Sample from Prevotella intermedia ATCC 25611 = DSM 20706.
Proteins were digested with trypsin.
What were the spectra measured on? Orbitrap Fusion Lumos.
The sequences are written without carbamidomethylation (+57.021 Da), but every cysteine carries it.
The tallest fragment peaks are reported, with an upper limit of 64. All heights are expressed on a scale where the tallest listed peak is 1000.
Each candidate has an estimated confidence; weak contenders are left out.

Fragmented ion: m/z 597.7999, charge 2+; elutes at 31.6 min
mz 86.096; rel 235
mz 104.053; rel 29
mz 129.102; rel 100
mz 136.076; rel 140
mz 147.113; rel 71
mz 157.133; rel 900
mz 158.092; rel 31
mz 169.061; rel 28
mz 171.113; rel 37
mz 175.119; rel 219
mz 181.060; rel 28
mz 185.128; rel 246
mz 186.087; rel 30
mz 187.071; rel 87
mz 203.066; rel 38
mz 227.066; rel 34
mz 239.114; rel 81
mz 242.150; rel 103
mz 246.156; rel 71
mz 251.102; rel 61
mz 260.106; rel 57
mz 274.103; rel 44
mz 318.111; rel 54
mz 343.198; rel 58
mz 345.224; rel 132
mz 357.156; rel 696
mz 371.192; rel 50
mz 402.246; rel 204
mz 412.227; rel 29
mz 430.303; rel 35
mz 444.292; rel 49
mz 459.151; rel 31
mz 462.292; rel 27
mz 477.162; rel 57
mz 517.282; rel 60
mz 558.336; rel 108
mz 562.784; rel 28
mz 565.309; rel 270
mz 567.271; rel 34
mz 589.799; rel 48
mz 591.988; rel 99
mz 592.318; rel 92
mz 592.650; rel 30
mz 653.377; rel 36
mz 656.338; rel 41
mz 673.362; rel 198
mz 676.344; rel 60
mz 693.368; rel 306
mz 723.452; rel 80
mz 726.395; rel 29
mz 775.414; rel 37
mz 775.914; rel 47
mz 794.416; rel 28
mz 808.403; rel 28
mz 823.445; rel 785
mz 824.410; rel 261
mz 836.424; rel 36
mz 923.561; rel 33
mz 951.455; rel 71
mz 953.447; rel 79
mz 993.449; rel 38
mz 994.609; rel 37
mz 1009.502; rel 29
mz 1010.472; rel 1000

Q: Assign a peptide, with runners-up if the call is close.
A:
#1 AIGEMQYGVAR [secure, 99%]

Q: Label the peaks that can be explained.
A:
175.119,y1
246.156,y2
345.224,y3
402.246,y4
565.309,y5
693.368,y6
824.410,y7
953.447,y8
1010.472,y9
185.128,b2
242.150,b3
371.192,b4
158.092,y1-NH3
676.344,y6-NH3
993.449,y9-NH3
157.133,a2
343.198,a4
169.061,int GE-H2O
171.113,int IG
187.071,int GE
260.106,int MQ
318.111,int GEM
86.096,L/I immonium
104.053,M immonium
136.076,Y immonium